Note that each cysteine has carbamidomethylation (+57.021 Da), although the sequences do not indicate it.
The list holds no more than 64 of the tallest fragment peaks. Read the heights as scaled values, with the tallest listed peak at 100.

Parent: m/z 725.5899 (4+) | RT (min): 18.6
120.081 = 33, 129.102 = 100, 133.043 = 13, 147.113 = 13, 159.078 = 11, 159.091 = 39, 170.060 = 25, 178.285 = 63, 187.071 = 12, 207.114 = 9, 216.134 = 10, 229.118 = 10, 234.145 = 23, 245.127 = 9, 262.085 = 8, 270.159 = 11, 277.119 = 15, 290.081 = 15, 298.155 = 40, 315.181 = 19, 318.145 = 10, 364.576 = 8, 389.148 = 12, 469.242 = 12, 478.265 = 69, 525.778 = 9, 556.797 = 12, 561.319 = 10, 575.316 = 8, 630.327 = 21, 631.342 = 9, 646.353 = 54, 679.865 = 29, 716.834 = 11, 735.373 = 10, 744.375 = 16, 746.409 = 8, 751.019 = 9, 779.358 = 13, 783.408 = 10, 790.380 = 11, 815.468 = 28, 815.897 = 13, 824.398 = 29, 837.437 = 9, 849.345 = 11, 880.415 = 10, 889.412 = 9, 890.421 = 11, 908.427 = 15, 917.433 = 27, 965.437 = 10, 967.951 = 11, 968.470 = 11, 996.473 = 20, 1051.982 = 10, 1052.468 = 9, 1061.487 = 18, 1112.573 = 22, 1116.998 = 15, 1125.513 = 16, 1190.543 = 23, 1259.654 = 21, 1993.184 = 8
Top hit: WKTSFEEGTGECEVFSKNHPAPFSK
Match probability: 0.99
Competing matches: none
Mods: only the fixed ones
Molecular formula: C130H187N33O41S
Matched intensity: 75%
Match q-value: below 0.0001
Species: Mus musculus
Peak annotations:
- 120.08: imm(F)
- 129.10: y1-H2O
- 133.04: imm(C(cam))
- 147.11: y1
- 159.08: internal GT
- 159.09: imm(W)
- 187.07: internal EG
- 216.13: y2-H2O
- 229.12: internal EV
- 234.15: y2
- 245.13: internal PF
- 262.09: internal EC-CO
- 277.12: internal FE
- 290.08: internal EC
- 298.16: b2-NH3
- 315.18: b2
- 389.15: internal CEV
- 478.27: y4
- 556.80: y10++
- 630.33: y11++
- 646.35: y6
- 679.87: y12++
- 735.37: y13-H2O++
- 744.38: y13++
- 779.36: b6
- 783.41: y7
- 815.90: y14-NH3++
- 824.40: y14++
- 880.42: y8-NH3
- 889.41: b23+++
- 890.42: b7-H2O
- 908.43: b7
- 917.43: y16++
- 965.44: b8
- 967.95: y17++
- 996.47: y18++
- 1051.98: y19-H2O++
- 1052.47: y19-NH3++
- 1112.57: y10
- 1117.00: y20-NH3++
- 1125.51: y20++
- 1190.54: y21-NH3++
- 1259.65: y11

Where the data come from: organism=Mus musculus. The sample: material: chromatoid body from testis; genotype: control (Smg6 floxed, Ngn3-Cre negative); extract: DDX4 immunoprecipitation (chromatoid body isolation). The proteins were cleaved with trypsin. The instrument in this experiment was LTQ Orbitrap Elite; ions were fragmented by HCD.